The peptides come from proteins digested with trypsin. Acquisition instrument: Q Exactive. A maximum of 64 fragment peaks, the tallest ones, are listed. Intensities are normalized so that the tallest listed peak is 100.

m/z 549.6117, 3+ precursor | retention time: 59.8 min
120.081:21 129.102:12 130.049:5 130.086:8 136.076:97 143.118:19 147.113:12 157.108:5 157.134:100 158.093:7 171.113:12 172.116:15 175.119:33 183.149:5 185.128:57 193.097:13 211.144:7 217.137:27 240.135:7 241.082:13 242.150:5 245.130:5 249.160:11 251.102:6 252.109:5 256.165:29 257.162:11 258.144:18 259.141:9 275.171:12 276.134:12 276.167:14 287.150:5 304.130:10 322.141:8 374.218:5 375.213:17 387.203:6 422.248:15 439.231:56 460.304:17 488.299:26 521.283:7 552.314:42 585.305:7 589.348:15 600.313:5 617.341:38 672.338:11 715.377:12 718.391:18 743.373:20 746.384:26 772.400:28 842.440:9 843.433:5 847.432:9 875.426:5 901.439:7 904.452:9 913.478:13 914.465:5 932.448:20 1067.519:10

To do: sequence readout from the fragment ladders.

Taking the precursor at m/z 549.6117 with its charge of 3+, we get a neutral mass of 1645.813 Da.

y fragments, read from the C-terminus, starting with one water and one proton (19.018):
y1 175.119: +156.101 = R
y2 276.167: +101.048 = T
y3 439.231: +163.064 = Y
y4 552.314: +113.083 = L/I
y5 715.377: +163.063 = Y
y6 772.400: +57.023 = G
y7 901.439: +129.039 = E
Between the last y ion and the whole peptide (MH+): 745.38 = unidentified residues

Series: b; read from: N-terminus; start: a proton (1.007):
b 375.213: +374.206 = unidentified residues
b 488.299: +113.086 = L/I
b 617.341: +129.042 = E
b 746.384: +129.043 = E
b 875.426: +129.042 = E
b 932.448: +57.022 = G

These singly charged ions give only part of the sequence: [gap 374.206]LEEEGYLYTR. I and L are not distinguished.

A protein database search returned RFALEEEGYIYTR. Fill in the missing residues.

RFA weighs 374.207, for the gap of 374.206.
Its calculated mass is 1645.810 Da, and the precursor gives 1645.813.

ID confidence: high, 99%
Ion assignments: 120.081 [F immonium], 136.076 [Y immonium], 157.108 [y1-18], 158.093 [y1-17], 175.119 [y1], 259.141 [y2-17], 276.167 [y2], 287.150 [b2-17], 375.213 [b3], 439.231 [y3], 460.304 [a4], 488.299 [b4], 552.314 [y4], 589.348 [a5], 600.313 [b5-17], 617.341 [b5], 715.377 [y5], 718.391 [a6], 746.384 [b6], 772.400 [y6], 847.432 [a7], 875.426 [b7], 901.439 [y7], 904.452 [a8], 932.448 [b8]
Apparently also in the isolation window: AIAVASYFQK, charge 2, m/z 549.30; its peaks: 147.113 [y1], 185.128 [b2], 256.165 [b3], 275.171 [y2], 585.305 [y4], 672.338 [y5], 743.373 [y6], 842.440 [y7], 913.478 [y8]